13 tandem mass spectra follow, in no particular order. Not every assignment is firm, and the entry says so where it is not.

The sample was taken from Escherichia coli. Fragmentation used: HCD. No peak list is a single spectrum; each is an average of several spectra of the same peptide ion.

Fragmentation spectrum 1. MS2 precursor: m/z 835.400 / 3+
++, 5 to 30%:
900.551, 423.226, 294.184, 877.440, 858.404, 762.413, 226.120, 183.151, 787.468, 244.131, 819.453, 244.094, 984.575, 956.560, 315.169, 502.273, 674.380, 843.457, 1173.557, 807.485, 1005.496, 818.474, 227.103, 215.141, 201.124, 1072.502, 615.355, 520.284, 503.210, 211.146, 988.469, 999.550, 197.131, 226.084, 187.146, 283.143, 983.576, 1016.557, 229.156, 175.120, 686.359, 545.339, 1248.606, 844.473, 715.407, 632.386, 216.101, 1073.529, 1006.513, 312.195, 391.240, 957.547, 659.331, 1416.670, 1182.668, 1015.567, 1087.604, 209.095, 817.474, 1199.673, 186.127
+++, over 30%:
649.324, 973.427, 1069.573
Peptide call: DTSGKLIQLMN(+0.98)ETVDGDYQTFK, probability 0.90
Matched intensity: 22% | Backbone bonds with an ion: 10 of 21 | Order not shown by the fragments: D1-I7, N11-E12, G16-D17, Y18-T20, F21-K22
Assignments:
y2 294.18
y5 686.36
y7 858.40
y8 973.43
y9 1072.50
y10 1173.56
b7 715.41
b8 843.46
b9 956.56
b10 1087.60
b10-H2O 1069.57
b8 iso1 844.47

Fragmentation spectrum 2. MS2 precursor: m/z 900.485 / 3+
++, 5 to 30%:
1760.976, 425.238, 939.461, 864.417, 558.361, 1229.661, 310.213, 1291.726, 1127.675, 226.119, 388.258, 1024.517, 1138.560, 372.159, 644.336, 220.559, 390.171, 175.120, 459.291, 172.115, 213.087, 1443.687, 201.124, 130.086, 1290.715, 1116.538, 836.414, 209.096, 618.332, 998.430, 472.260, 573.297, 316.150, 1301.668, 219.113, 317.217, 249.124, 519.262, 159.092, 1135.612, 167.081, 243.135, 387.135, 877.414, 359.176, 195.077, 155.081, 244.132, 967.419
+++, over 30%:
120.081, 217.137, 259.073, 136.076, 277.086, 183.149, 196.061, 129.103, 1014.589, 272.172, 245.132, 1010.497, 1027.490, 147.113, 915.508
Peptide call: E(-18.01)M(+15.99)LPIVDKPM(+15.99)IQYIVDEIVAAGIK, probability 0.90
Matched intensity: 32% | Backbone bonds with an ion: 11 of 23 | Order not shown by the fragments: E1-M2, P4-Q12, D16-I18, G22-I23
Assignments:
y1 147.11
y3 317.22
y4 388.26
y5 459.29
y6 558.36
y9 915.51
y10 1014.59
y11 1127.68
y12 1290.72
b2 259.07
b3 372.16
y1-H2O 129.10
y1-NH3 130.09
b2-CH4SO 195.08
int. PIV 310.21
int. PIVD 425.24
Y immonium 136.08
y12 iso1 1291.73

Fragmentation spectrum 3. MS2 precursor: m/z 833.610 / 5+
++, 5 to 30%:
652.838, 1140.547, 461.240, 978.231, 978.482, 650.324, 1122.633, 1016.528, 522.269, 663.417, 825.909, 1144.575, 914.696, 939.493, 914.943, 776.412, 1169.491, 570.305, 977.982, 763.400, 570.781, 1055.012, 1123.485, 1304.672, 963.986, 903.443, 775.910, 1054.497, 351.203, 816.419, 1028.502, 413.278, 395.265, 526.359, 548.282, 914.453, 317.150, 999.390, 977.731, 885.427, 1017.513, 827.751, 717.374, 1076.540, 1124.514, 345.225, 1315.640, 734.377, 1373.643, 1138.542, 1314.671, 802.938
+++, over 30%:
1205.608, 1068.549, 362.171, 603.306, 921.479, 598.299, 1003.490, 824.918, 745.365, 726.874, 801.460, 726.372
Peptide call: DVFVHFSAIQGN(+0.98)GFKTLAEGQN(+0.98)VEFEIQDGQKGPAAVN(+0.98)V, probability 0.85 / another sequence or form, probability 0.15
Matched intensity: 25% | Backbone bonds with an ion: 9 of 38 | Order not shown by the fragments: D1-F3, S7-A8, G11-G13, F14-K15, T16-V39
Assignments:
y33+++ 1140.55
b3 362.17
b4 461.24
b5 598.30
b6 745.37
b8 903.44
b9 1016.53
b10 1144.58
b13 1373.64
b15++ 824.92
b8-H2O 885.43
a5 570.31
a6 717.37

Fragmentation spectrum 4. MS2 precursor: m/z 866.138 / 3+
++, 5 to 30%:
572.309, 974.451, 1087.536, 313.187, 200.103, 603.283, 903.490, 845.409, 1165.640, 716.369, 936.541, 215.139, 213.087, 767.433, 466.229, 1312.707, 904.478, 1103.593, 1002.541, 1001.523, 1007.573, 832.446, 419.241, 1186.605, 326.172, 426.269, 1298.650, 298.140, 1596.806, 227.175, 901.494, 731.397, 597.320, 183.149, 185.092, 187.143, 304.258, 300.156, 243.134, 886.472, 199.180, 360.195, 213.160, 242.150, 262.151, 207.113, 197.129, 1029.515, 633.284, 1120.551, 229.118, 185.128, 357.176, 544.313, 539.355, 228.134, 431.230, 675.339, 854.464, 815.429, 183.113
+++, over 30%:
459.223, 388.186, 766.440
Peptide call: DPISALSLGLGLM(+15.99)FGTAGLPHILMR, probability 0.90
Matched intensity: 22% | Backbone bonds with an ion: 11 of 24 | Order not shown by the fragments: D1-P2, S4-L6, S7-G9, G11-M13, G15-T16, G18-L19, P20-I22, L23-R25
Assignments:
y3 419.24
y6 766.44
y8 936.54
y9 1007.57
y11 1165.64
y12 1312.71
y15++ 815.43
b2 213.09
b3 326.17
b6 597.32
b9 854.46
b5-H2O 466.23
a2 185.09
y6 iso1 767.43

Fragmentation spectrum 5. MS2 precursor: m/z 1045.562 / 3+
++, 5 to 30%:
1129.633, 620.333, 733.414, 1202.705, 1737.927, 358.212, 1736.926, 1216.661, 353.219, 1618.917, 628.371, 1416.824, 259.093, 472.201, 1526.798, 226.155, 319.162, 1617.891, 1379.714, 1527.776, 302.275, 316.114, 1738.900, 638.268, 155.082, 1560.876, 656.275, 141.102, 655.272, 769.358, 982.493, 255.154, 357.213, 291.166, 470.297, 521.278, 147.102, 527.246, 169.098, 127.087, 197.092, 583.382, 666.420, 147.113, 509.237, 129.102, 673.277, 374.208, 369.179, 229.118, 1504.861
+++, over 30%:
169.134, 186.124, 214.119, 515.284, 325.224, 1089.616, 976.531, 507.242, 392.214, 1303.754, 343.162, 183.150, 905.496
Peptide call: EIWN(+0.98)ARFKVGPVPIFYSPYLQLPVGDK, probability 0.90
Matched intensity: 17% | Backbone bonds with an ion: 9 of 26 | Order not shown by the fragments: E1-V12, P13-I14, P18-Q21, P23-V24, G25-D26
Assignments:
y1 147.11
y3 319.16
y5 515.28
y6 628.37
y10 1129.63
y11 1216.66
y12 1379.71
y13 1526.80
y15 1736.93
y1-H2O 129.10
b15-H2O 1737.93

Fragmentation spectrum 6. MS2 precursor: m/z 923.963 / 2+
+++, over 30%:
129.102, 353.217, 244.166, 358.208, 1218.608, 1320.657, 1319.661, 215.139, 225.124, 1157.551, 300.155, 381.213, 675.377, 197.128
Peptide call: EIGVETGGSN(+0.98)VQFAVNPK, probability 0.90
Matched intensity: 64% | Backbone bonds with an ion: 5 of 17 | Order not shown by the fragments: E1-G3, V4-T6, G7-Q12, F13-V15, P17-K18
Assignments:
y2 244.17
y3 358.21
y6 675.38
y12 1218.61
b3 300.16
y1-H2O 129.10
b2-H2O 225.12
b4-H2O 381.21
a2 215.14

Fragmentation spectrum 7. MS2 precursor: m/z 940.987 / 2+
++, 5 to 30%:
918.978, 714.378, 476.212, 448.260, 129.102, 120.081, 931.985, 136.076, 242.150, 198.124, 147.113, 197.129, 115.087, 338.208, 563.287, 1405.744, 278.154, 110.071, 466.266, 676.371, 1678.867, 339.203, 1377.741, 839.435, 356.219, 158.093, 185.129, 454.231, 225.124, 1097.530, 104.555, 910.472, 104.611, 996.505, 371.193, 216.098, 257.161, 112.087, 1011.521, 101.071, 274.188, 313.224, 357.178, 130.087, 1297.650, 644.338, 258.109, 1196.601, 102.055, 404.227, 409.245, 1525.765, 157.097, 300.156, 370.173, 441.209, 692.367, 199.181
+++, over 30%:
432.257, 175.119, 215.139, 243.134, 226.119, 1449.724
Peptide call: ELLAGVATN(+0.98)TAYLDGLMK, probability 0.99
Matched intensity: 34% | Backbone bonds with an ion: 10 of 17 | Order not shown by the fragments: E1-L2, A4-N9, G15-L16
Assignments:
y1 147.11
y2 278.15
y4 448.26
y5 563.29
y6 676.37
y7 839.44
y8 910.47
y9 1011.52
y15 1525.77
b2 243.13
b3 356.22
y1-H2O 129.10
y1-NH3 130.09
b2-H2O 225.12
b3-H2O 338.21
b4-H2O 409.25
b5-H2O 466.27
a1 102.06
a2 215.14
p-H2O++ 931.99
int. LAG 242.15
Y immonium 136.08

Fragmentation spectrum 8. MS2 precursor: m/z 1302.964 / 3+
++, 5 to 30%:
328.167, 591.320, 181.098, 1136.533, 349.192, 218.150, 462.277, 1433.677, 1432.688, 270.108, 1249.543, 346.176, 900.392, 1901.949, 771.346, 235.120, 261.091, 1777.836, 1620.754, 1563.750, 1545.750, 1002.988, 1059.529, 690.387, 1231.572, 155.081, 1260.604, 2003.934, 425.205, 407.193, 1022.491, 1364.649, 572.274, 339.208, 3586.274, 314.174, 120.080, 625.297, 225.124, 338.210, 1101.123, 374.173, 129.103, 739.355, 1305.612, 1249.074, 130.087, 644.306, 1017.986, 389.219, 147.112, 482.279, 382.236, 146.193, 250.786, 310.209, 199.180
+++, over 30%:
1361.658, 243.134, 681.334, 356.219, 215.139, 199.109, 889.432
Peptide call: ELIIADN(+0.98)VHGESGLDGPALPEPTFAPQN(+0.98)C(+57.02)TAVELMAK, probability 0.80 / ELIIADN(+0.98)VHGESGLDGPALPEPTFAPQ(+0.98)NC(+57.02)TAVELMAK, probability 0.05
Assignments, taking the likeliest candidate:
y1 147.11
y2 218.15
y3 349.19
y4 462.28
y5 591.32
y6 690.39
y9 1022.49
y13 1433.68
y18++ 1002.99
y19++ 1059.53
b2 243.13
b3 356.22
y1-H2O 129.10
y1-NH3 130.09
y25-H2O++ 1305.61
b2-H2O 225.12
b3-H2O 338.21
b14-NH3 1432.69
a2 215.14
int. DGP 270.11
int. PTF-H2O 328.17
int. GPAL 339.21
int. PTF 346.18
int. ELM 374.17
int. PEPT 425.21
int. PEPTF 572.27
F immonium 120.08

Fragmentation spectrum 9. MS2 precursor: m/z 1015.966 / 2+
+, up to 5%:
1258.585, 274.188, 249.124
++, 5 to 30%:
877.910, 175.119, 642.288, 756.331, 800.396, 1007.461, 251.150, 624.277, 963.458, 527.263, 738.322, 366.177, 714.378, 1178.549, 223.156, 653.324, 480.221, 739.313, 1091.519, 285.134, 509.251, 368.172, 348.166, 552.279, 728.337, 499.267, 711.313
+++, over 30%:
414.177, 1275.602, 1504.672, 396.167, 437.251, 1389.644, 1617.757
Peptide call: EFHLDNPSQYFTDYVR, probability 0.99
Matched intensity: 96% | Backbone bonds with an ion: 14 of 15 | Order not shown by the fragments: E1-F2
Assignments:
y1 175.12
y2 274.19
y3 437.25
y4 552.28
y5 653.32
y6 800.40
y7 963.46
y8 1091.52
y9 1178.55
y10 1275.60
y11 1389.64
y12 1504.67
y13 1617.76
y14++ 877.91
b3 414.18
b4 527.26
b5 642.29
b6 756.33
y10-NH3 1258.59
b3-H2O 396.17
b4-H2O 509.25
b5-H2O 624.28
b6-H2O 738.32
a2 249.12
a4 499.27
a6 728.34
p-NH3++ 1007.46
int. HL-CO 223.16
int. HL 251.15
int. FH 285.13
int. HLD 366.18
int. HLDN 480.22
b6-H2O iso1 739.31

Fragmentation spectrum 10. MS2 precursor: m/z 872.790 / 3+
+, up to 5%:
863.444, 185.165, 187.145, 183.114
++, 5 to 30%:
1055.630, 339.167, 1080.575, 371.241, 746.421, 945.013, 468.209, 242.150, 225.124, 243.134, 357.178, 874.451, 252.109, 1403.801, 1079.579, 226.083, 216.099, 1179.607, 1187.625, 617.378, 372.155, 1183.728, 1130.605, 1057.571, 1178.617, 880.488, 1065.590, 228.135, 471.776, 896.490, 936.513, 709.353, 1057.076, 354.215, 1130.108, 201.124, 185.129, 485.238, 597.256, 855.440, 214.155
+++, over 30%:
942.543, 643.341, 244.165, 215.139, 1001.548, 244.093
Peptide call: ELN(+0.98)EQLEENLGYKLPVEFVPVR, probability 0.70 / ELNEQ(+0.98)LEENLGYKLPVEFVPVR, probability 0.15 / ELNEQLEEN(+0.98)LGYKLPVEFVPVR, probability 0.10
Assignments, taking the likeliest candidate:
y3 371.24
y5 617.38
y6 746.42
y8 942.54
y8++ 471.78
y9 1055.63
y10 1183.73
y12 1403.80
y15++ 880.49
y16++ 945.01
y17++ 1001.55
y18++ 1065.59
y19++ 1130.11
y20++ 1187.63
b2 243.13
y3-NH3 354.22
y16-NH3++ 936.51
y18-NH3++ 1057.08
y20-H2O++ 1178.62
b2-H2O 225.12
b5-H2O 597.26
a2 215.14
int. QL-CO 214.16
int. EN-CO 216.10
int. EN-H2O 226.08
int. NL 228.14
int. QL 242.15
int. EN 244.09
int. ENL-H2O 339.17
int. ENL 357.18
y18-NH3++ iso1 1057.57
y19++ iso1 1130.61

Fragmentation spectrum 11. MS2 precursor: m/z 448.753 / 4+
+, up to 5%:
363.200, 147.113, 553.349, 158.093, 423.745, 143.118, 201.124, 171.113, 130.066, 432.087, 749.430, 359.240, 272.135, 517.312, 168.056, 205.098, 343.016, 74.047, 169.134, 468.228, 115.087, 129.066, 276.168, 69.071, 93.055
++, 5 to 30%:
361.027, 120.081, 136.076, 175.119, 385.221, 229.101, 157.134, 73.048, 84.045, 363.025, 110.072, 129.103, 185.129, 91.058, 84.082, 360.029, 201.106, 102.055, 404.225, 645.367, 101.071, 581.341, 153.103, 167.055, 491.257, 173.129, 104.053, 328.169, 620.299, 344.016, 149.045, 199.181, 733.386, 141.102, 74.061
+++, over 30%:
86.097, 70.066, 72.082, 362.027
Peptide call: DRLPVPAPMAVGAIQTR, probability 0.99
Matched intensity: 56% | Backbone bonds with an ion: 10 of 16 | Order not shown by the fragments: D1-R2, P4-V5, P6-A7, M9-V11, G12-A13
Assignments:
y1 175.12
y2 276.17
y3 404.23
y4 517.31
y6 645.37
b2 272.14
b3 385.22
b5 581.34
b7 749.43
b8++ 423.75
y1-NH3 158.09
a5 553.35
int. GA 129.07
int. AV-CO 143.12
int. AI-CO 157.13
int. AV 171.11
int. AI 185.13
int. PM-CO 201.11
int. PM 229.10
int. PAPMA 468.23
P immonium 70.07
V immonium 72.08
T immonium 74.06
Q-NH3 immonium 84.05
L/I immonium 86.10
Q immonium 101.07
M immonium 104.05

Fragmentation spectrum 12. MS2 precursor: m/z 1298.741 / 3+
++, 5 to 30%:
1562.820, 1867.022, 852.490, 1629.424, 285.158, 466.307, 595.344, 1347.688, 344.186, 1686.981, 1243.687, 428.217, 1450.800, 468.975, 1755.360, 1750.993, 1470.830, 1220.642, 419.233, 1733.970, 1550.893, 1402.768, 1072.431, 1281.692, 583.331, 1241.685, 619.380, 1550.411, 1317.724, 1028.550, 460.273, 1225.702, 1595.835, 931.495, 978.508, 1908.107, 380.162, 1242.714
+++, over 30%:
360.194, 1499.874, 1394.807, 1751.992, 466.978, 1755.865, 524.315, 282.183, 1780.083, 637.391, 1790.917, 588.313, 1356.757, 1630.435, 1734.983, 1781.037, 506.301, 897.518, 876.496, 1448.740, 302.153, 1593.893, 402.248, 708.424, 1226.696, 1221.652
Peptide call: ELPLAIASTPIPLVQSQDIQPLVEVEKEVILAALEK, probability 0.90
Matched intensity: 32% | Backbone bonds with an ion: 11 of 35 | Order not shown by the fragments: E1-A5, P10-I11, P12-I19, P21-V23, E24-V25, E26-A32, A33-K36
Assignments:
y4 460.27
y11 1242.71
y13 1470.83
y16 1780.08
y17 1908.11
y25++ 1394.81
y27++ 1499.87
y28++ 1550.41
y29++ 1593.89
y30++ 1629.42
b5 524.32
b6 637.39
b7 708.42
y11-NH3 1225.70
b5-H2O 506.30
b6-H2O 619.38
int. PLA 282.18
int. PLAIA 466.31
y28++ iso1 1550.89

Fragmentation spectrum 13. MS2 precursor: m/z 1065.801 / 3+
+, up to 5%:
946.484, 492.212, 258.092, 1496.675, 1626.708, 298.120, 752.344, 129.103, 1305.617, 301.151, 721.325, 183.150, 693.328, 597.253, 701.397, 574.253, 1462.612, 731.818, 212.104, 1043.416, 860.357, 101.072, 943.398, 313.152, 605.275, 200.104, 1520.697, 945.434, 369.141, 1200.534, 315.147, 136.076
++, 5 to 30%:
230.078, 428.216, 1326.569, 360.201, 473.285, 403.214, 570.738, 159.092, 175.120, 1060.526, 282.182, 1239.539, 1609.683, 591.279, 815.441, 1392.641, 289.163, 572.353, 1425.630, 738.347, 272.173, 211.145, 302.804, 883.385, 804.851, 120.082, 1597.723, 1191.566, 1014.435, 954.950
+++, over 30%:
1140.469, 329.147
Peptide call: DNVVYFPN(+0.98)TASC(+57.02)GTATAVSVPC(+57.02)MFSDMPR, probability 0.99
Matched intensity: 60% | Backbone bonds with an ion: 18 of 28 | Order not shown by the fragments: D1-N2, P7-A15, S25-D26
Assignments:
y1 175.12
y2 272.17
y3 403.21
y5 605.28
y6 752.34
y7 883.39
y8 1043.42
y9 1140.47
y9++ 570.74
y10 1239.54
y11 1326.57
y12 1425.63
y13 1496.68
y14 1597.72
b2 230.08
b3 329.15
b4 428.22
b5 591.28
b6 738.35
b5-NH3 574.25
b6-NH3 721.33
a3 301.15
int. PC(+57.02) 258.09
F immonium 120.08
Y immonium 136.08